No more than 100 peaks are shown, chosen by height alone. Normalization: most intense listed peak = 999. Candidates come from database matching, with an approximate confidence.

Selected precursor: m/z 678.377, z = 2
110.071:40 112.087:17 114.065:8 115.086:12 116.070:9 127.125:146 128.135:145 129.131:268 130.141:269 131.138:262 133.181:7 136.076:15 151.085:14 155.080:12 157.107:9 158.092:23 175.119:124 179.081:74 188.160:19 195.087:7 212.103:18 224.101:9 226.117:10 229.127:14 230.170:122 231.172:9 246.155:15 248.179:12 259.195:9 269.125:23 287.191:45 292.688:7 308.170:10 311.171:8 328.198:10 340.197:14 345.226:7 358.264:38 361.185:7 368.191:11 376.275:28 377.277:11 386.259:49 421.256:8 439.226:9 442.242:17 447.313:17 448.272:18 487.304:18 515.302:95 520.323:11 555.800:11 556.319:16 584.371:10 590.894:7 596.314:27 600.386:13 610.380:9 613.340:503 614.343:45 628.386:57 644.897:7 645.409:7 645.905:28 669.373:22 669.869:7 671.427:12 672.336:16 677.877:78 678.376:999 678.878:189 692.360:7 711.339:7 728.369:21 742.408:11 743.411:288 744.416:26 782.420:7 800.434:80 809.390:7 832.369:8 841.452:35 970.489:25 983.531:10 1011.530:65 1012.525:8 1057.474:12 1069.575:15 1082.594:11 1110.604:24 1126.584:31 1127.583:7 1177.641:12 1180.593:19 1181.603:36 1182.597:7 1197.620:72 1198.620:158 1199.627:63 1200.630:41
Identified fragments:
m/z 175.119: y1+ +R
m/z 246.155: y2+ +A
m/z 345.226: y3+ +V
m/z 556.319: y5+ +PN
m/z 613.340: y6+ +G
m/z 728.369: y7+ +D
m/z 841.452: y8+ +I
m/z 970.489: y9+ +E
m/z 287.191: b1+ +[TMT6plex]-G
m/z 386.259: b2+ +V
m/z 515.302: b3+ +E
m/z 628.386: b4+ +I
m/z 743.411: b5+ +D
m/z 800.434: b6+ +G
m/z 1011.530: b8+ +PN
m/z 1110.604: b9+ +V
m/z 157.107: y1-H2O+
m/z 158.092: y1-NH3+
m/z 229.127: y2-NH3+
m/z 328.198: y3-NH3+
m/z 442.242: y4-NH3+
m/z 596.314: y6-NH3+
m/z 711.339: y7-NH3+
m/z 610.380: b4-H2O+
m/z 782.420: b6-H2O+
m/z 259.195: a1+
m/z 358.264: a2+
m/z 487.304: a3+
m/z 600.386: a4+
m/z 983.531: a8+
m/z 669.373: prec-H2O++
m/z 678.376: prec++
m/z 155.080: int. GP
m/z 212.103: int. PN
m/z 269.125: int. GPN
m/z 311.171: int. PNV
m/z 368.191: int. GPNV
m/z 112.087: imm R-NH3
m/z 230.170: cleaved tag
m/z 127.125: tag reporter
m/z 128.135: tag reporter
m/z 129.131: tag reporter
m/z 130.141: tag reporter
m/z 131.138: tag reporter
m/z 231.172: cleaved tag 13C
m/z 614.343: y6+ 13C
m/z 669.869: prec-H2O++ 13C
m/z 678.878: prec++ 13C
m/z 744.416: b5+ 13C
m/z 1012.525: b8+ 13C
Sequences that fit:
- [TMT6plex]-GVEIDGPNVAR - 99%
Modified residues: a TMT 6/10/11-plex tag on the N-terminus | Formula: C55[13C]4H99N16[15N]O19 | Monoisotopic mass: 1354.7408 Da | Bonds covered: 9 of 10 | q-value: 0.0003 | Taxon: Gallus gallus | Residues whose order the peaks leave open: P7-N8

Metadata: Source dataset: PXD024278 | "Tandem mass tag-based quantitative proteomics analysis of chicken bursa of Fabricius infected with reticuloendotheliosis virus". The biological source of the sample is Gallus gallus. Sample conditions: strain: specific-pathogen-free chicken; material: bursa of Fabricius; fraction: 5. Proteolysis was carried out with trypsin. Data were collected with HCD fragmentation on Q Exactive Plus.